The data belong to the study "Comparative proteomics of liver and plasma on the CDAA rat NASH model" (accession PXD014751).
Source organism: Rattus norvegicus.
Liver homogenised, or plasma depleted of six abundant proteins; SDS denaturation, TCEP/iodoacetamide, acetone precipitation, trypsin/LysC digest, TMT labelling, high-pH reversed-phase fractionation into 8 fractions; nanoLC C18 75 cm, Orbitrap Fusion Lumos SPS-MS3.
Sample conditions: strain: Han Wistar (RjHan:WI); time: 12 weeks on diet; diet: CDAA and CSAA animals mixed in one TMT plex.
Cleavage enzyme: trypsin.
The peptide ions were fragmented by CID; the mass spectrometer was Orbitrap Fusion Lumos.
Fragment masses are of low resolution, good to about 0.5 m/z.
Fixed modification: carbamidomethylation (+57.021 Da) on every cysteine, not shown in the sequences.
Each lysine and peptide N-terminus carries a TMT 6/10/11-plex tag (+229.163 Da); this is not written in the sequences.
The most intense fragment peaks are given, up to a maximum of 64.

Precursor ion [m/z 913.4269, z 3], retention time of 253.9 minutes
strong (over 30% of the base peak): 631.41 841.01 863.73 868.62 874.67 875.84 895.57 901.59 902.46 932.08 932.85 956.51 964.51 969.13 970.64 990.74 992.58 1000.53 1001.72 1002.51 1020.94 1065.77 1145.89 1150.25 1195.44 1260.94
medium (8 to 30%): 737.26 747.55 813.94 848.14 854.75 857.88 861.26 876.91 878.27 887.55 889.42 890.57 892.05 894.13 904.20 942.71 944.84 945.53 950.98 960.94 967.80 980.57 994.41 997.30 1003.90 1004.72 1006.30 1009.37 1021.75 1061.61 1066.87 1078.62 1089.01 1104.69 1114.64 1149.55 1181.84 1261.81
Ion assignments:
y6 737.26
y8 997.30
b7 901.59
b8 1000.53
b9 1114.64
b13++ 813.94
b15++ 944.84
b16++ 1001.72
b17++ 1065.77
b18++ 1145.89
b19++ 1195.44
b20++ 1260.94
b12-H2O++ 747.55
b7 13C 902.46
Match: DSGQQGVVNFSYDDFIQCVMTV [90%]
Modifications: only the fixed ones
Chemical formula: C116[13C]4H181N28[15N]O40S2
Monoisotopic mass: 2737.2567 Da
Precursor error: +0.8 ppm
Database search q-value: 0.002
From protein: Sorcin (Sri, A0ABK0LJ61)
Protein's organism: Rattus norvegicus
Order taken from the database: D1-V7, F10-D13, T21-V22